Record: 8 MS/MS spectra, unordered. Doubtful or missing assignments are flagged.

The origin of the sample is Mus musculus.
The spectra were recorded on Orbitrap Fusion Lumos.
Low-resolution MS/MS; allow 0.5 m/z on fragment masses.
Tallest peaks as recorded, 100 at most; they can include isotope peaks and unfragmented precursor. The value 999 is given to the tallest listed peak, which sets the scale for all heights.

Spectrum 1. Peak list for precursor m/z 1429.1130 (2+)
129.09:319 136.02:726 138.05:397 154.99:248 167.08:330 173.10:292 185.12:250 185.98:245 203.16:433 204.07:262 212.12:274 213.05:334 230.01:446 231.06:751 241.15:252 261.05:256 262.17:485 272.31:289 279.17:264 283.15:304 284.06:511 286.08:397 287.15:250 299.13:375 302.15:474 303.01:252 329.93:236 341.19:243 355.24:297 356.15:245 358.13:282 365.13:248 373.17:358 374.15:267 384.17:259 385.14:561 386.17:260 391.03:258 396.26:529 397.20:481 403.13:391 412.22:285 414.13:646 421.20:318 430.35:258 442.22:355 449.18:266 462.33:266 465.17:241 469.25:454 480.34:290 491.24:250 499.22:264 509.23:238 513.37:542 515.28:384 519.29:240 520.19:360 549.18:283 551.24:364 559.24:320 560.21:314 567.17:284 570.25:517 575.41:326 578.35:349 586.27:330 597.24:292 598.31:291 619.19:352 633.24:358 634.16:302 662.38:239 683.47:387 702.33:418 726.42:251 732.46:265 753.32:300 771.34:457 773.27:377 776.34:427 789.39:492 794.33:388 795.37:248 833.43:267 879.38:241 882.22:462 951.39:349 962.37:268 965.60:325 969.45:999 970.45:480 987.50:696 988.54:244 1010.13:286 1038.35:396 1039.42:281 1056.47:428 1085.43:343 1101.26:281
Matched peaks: none
Assignment: not identified

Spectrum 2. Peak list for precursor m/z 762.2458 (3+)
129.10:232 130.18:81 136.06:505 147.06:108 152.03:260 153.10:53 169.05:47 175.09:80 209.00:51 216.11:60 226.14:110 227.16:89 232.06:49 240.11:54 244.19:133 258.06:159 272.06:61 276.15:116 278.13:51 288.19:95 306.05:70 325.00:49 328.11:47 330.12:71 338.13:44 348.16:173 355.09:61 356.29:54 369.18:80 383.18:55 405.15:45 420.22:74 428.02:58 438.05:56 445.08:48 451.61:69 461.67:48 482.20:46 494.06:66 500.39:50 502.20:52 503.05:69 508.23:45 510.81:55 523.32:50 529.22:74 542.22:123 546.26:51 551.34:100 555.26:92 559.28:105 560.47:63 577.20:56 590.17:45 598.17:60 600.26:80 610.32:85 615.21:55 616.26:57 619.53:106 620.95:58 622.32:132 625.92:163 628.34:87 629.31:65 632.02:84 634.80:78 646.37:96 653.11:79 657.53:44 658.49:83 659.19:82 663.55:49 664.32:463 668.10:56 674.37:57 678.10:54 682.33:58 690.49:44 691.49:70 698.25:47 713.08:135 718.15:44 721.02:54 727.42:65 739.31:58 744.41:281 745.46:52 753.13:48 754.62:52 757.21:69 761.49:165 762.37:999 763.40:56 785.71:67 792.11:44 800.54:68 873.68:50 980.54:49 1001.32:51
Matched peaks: y1 +K = 147.06, y2 +E = 276.15, y3 +E = 405.15, y4 +P = 502.20, y5 +G = 559.28, b2 +KP = 226.14, b3 +E = 355.09, b10^2 = 658.49, y1-H2O = 129.10, y6-H3PO4 = 628.34
Assignment: KPES(+79.97)SKDS(+79.97)S(+79.97)EDES(+79.97)GPEEK
Assignment confidence: possible
Also possible: KPESS(+79.97)KDS(+79.97)S(+79.97)EDES(+79.97)GPEEK - unlikely; KPES(+79.97)S(+79.97)KDS(+79.97)S(+79.97)EDESGPEEK - unlikely

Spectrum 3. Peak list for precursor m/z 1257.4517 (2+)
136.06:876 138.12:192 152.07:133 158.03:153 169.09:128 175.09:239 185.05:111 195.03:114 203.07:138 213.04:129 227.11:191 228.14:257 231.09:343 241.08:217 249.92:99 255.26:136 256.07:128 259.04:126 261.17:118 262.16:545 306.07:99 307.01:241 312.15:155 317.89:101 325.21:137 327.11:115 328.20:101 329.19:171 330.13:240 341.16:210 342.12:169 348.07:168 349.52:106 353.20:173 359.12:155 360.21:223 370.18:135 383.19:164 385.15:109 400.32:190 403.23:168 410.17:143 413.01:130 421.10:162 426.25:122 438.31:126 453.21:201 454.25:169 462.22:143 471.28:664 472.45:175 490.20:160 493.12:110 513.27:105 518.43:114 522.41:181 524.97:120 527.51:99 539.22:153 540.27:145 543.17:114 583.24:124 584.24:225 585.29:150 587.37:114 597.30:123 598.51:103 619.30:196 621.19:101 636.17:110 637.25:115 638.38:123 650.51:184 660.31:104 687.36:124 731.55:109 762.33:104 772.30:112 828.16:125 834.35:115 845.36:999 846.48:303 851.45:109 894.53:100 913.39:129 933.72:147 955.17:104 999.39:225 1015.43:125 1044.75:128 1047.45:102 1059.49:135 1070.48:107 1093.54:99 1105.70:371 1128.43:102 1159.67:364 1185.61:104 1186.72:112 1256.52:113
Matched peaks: y1 +R = 175.09, y2 +S = 262.16, y4 +LD = 490.20, y5 +E = 619.30, y7 +PE = 845.36, y9 +VD = 1059.49, b2 +TE = 231.09, b3 +E = 360.21, y10-H3PO4 = 1128.43, y11-H3PO4 = 1185.61, b2-H2O = 213.04, b4-H2O = 471.28, a2 = 203.07, b4-H2O 13C = 472.45, y7 13C = 846.48
Assignment: TEEESETES(+79.97)EGS(+79.97)VDPEELDSR
Assignment confidence: unlikely
Also possible: TEEES(+79.97)ETESEGS(+79.97)VDPEELDSR - unlikely; TEEESET(+79.97)ESEGS(+79.97)VDPEELDSR - unlikely; TEEES(+79.97)ETES(+79.97)EGSVDPEELDSR - unlikely

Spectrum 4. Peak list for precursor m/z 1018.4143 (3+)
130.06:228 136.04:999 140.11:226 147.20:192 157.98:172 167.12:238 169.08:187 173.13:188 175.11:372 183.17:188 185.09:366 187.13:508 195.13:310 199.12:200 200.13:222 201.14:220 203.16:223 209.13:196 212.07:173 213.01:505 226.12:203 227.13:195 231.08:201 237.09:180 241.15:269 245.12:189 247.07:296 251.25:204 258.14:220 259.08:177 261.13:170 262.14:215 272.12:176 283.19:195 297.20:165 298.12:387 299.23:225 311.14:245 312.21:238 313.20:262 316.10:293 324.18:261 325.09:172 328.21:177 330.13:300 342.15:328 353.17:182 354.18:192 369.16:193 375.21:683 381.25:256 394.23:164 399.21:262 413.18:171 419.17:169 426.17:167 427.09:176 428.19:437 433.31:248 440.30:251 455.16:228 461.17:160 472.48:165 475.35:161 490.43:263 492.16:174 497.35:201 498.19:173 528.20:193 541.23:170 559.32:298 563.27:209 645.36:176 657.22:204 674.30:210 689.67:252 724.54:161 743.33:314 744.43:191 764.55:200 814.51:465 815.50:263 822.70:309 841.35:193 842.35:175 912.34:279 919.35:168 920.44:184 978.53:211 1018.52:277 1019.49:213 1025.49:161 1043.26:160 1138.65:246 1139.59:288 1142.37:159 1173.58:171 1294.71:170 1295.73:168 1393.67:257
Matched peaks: none
Assignment: unassigned

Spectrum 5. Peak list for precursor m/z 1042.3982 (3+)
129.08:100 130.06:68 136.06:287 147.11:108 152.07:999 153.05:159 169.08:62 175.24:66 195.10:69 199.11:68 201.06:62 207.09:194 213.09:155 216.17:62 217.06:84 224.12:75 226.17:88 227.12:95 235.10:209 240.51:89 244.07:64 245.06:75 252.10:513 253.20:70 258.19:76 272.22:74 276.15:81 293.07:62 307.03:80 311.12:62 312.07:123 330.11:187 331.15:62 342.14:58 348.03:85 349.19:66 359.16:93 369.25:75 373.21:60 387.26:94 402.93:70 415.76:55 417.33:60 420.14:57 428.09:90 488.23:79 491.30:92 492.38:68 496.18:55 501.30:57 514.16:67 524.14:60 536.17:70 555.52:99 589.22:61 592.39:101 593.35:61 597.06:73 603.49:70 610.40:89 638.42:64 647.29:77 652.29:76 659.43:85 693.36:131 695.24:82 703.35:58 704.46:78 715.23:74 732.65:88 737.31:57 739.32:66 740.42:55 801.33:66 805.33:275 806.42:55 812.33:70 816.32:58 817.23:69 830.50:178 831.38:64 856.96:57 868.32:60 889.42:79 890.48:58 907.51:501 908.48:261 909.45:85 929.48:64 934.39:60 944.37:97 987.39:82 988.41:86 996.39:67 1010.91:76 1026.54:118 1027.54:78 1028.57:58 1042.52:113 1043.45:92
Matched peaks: y1 +K = 147.11, y2 +E = 276.15, y4 +SQ = 491.30, y5 +T = 592.39, y6 +T = 693.36, y8 +VH = 929.48, y9 +P = 1026.54, b2 +HN = 252.10, b4 +PF = 496.18, b6 +NE = 739.32, b7 +E = 868.32, b8 +Q = 996.39, y1-H2O = 129.08, y2-H2O = 258.19, y10-H3PO4^2 = 555.52, y12-H3PO4^2 = 703.35, b2-NH3 = 235.10, a2 = 224.12, b5 or y15^3 = 610.40, y7 or y14-H3PO4^2 = 830.50, y9 13C = 1027.54
Assignment: HNPFNEEQAETASS(+79.97)DT(+79.97)T(+79.97)PVHTTSQEK
Assignment confidence: unlikely
Also possible: HNPFNEEQAETAS(+79.97)SDT(+79.97)T(+79.97)PVHTTSQEK - unlikely; HNPFNEEQAET(+79.97)ASSDT(+79.97)T(+79.97)PVHTTSQEK - unlikely; HNPFNEEQAETAS(+79.97)S(+79.97)DTT(+79.97)PVHTTSQEK - unlikely

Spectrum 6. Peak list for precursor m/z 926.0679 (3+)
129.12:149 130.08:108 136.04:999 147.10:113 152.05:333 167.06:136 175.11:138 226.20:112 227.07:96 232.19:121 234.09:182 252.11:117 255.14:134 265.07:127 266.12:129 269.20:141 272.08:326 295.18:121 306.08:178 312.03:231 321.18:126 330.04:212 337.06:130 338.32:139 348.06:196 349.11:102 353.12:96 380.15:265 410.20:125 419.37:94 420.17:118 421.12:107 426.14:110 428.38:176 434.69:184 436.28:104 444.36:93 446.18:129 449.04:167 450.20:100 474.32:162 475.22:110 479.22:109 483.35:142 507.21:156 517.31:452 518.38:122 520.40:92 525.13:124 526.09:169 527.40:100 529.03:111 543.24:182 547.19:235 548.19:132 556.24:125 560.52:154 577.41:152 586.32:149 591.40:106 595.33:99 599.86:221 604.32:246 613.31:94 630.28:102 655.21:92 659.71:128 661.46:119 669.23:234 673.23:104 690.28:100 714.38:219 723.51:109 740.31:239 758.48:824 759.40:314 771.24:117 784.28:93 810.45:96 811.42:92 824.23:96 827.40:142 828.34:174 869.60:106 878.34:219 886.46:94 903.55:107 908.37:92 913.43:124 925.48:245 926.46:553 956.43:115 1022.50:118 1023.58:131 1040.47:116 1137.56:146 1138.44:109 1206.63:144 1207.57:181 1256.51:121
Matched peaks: none
Assignment: no reliable match

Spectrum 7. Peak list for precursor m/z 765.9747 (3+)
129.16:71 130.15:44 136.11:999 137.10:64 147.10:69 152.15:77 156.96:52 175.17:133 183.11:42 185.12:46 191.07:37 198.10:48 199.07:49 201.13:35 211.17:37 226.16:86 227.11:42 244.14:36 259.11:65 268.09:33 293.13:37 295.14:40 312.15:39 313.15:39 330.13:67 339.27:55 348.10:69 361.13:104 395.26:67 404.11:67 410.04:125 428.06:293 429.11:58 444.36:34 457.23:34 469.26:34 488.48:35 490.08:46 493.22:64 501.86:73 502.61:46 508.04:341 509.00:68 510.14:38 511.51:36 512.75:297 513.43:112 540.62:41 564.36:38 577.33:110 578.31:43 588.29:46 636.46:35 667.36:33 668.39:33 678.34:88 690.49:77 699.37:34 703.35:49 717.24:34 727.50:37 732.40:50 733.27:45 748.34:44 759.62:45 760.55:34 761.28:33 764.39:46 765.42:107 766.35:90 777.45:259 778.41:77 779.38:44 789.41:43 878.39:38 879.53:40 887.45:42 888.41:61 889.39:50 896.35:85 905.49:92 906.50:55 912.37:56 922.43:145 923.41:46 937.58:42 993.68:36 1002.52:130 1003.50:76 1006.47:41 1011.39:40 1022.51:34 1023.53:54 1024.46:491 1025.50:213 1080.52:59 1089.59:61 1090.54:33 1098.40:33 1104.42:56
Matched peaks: y1 +R = 175.17, y2 +W = 361.13, y4 +SE = 577.33, y5 +L = 690.49, y6 +S = 777.45, y7 +Q = 905.49, y8 +P = 1002.52, b8-H2O or y16^2 = 896.35, imm(Y) = 136.11, y4 13C = 578.31, y6 13C = 778.41, y7 13C = 906.50, y8 13C = 1003.50
Assignment: SS(+79.97)YSSQHGGGVS(+79.97)PQSLSEWR
Assignment confidence: unlikely
Also possible: S(+79.97)SYSSQHGGGVS(+79.97)PQSLSEWR - unlikely; SS(+79.97)YS(+79.97)SQHGGGVSPQSLSEWR - unlikely; S(+79.97)SYS(+79.97)SQHGGGVSPQSLSEWR - unlikely

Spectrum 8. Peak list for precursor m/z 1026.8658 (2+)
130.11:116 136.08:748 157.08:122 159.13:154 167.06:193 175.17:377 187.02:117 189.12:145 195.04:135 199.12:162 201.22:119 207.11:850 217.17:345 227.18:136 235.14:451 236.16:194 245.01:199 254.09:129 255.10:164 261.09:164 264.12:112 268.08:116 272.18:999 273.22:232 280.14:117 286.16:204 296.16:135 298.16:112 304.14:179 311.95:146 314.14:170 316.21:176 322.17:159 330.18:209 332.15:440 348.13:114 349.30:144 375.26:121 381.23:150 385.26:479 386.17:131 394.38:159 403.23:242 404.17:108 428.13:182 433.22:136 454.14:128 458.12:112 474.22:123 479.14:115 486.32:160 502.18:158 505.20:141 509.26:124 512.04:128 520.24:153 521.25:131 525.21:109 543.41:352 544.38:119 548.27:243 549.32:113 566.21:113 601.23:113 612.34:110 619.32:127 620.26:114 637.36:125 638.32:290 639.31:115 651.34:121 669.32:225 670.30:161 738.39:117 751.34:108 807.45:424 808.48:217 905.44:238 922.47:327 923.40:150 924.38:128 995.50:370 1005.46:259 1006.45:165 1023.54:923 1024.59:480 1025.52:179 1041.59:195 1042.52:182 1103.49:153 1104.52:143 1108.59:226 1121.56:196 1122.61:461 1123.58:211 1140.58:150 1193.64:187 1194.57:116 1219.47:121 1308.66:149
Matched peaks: y1 +R = 175.17, y2 +P = 272.18, y3 +L = 385.26, y4 +T = 486.32, y5 +G = 543.41, b2 +SF = 235.14, b3 +S = 322.17, b5 +ED = 566.21, b6 +A = 637.36, y6-H3PO4 = 612.34, y7-H3PO4 = 669.32, y11-H3PO4 = 1219.47, b2-H2O = 217.17, b3-H2O = 304.14, b4-H2O = 433.22, b5-H2O = 548.27, b6-H2O = 619.32, a2 = 207.11, y3 13C = 386.17, y5 13C = 544.38, b5-H2O 13C = 549.32
Assignment: SFSEDAVT(+79.97)DS(+79.97)SGS(+79.97)GTLPR
Assignment confidence: possible
Also possible: SFSEDAVT(+79.97)DSS(+79.97)GS(+79.97)GTLPR - unlikely; SFSEDAVTDS(+79.97)S(+79.97)GS(+79.97)GTLPR - unlikely; SFSEDAVT(+79.97)DS(+79.97)S(+79.97)GSGTLPR - unlikely